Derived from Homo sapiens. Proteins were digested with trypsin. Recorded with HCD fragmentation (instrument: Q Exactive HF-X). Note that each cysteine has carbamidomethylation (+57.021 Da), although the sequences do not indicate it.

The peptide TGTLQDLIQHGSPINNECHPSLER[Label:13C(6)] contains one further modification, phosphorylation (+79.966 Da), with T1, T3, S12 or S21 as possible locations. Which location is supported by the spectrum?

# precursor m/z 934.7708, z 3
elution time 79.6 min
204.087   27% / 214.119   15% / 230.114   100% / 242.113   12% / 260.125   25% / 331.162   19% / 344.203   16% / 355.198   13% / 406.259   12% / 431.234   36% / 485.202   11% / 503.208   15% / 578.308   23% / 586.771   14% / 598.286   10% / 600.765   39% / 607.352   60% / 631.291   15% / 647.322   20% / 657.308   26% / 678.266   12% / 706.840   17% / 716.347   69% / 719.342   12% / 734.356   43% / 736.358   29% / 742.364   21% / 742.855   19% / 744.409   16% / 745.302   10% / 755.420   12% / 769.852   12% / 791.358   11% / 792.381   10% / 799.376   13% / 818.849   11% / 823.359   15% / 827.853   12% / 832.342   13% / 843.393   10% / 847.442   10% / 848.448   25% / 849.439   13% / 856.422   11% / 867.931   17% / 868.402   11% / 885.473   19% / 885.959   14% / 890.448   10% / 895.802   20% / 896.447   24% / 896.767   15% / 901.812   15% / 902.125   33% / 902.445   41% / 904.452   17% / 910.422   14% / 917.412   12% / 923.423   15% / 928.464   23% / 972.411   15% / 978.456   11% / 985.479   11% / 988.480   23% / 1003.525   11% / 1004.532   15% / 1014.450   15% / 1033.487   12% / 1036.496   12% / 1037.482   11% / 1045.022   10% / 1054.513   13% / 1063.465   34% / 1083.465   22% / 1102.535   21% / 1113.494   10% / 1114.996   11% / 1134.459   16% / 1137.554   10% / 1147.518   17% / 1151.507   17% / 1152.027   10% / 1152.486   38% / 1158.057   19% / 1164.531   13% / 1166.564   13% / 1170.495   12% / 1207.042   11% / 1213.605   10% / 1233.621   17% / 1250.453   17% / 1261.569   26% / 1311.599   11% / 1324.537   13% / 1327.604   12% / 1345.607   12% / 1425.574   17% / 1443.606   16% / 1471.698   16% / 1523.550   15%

Fits S12, not T3: b(3) at 260.125, y(17)(2+) at 1037.482 and y(19)(2+) at 1151.507. Take y(5) at 607.352, y(12)(2+) at 736.358 and y(10) at 1261.569: this evidence fits S12 and not S21. The evidence from b(3) at 260.125, y(17)(2+) at 1037.482 and y(19)(2+) at 1151.507 fits S12 and not T1. The modification lies on S12, hence TGTLQDLIQHGS[Phospho]PINNECHPSLER[Label:13C(6)].

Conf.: 99%
Annotated peaks: b(3)-H2O 242.113, b(3) 260.125, b(4)-H2O 355.198, b(6)-H2O 598.286, y(5) 607.352, y(10)(2+) 631.291, b(12)-H2O(2+) 657.308, y(12)(2+) 736.358, y(6) 744.409, y(14)-H3PO4(2+) 799.376, precursor-H3PO4(3+) 902.125, y(7) 904.452, y(16)-NH3(2+) 972.411, y(17)-H3PO4(2+) 988.480, y(8) 1033.487, y(17)(2+) 1037.482, y(18)-H3PO4(2+) 1045.022, y(19)-H3PO4(2+) 1102.535, y(9) 1147.518, y(19)(2+) 1151.507, y(20)-H3PO4(2+) 1166.564, y(20)-NH3(2+) 1207.042, b(12)-H3PO4 1233.621, y(10) 1261.569, b(23)(2+) 1311.599, y(12) 1471.698